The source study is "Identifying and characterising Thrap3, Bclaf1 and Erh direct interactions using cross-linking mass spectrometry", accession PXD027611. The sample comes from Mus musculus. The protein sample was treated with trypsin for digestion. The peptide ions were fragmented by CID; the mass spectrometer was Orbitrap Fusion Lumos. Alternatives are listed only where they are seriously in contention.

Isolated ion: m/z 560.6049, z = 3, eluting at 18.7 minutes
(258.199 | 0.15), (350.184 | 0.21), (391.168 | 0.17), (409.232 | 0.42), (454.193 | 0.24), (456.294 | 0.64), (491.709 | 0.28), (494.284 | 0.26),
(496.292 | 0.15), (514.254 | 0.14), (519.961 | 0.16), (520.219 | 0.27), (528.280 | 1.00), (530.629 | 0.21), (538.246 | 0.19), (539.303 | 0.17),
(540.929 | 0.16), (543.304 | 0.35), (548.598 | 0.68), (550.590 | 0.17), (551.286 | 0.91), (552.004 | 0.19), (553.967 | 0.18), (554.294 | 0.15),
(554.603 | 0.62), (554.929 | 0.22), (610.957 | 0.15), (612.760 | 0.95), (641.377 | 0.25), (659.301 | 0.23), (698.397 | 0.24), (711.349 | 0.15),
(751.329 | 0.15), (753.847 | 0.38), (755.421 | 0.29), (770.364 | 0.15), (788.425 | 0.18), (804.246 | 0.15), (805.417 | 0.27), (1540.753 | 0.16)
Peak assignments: 456.294 -> y4, 641.377 -> y6, 698.397 -> y7, 755.421 -> y8, 391.168 -> b8^2, 491.709 -> b11^2, 520.219 -> b12^2, 612.760 -> b14^2, 454.193 -> b10-H2O^2, 554.603 -> prec-H2O^3, 554.929 -> prec-NH3^3
Proposed peptides:
1. HAPM[Oxidation]SPGSSGGGGQPLAR (prob. 65%)
2. HAPMSP[Oxidation]GSSGGGGQPLAR (prob. 20%)
The site of the modification is ambiguous.
Protein: AT-rich interactive domain-containing protein 1A (Arid1a, A2BH40)
Residues: 361-378
Taxon: Mus musculus
Measured neutral mass: 1678.793 Da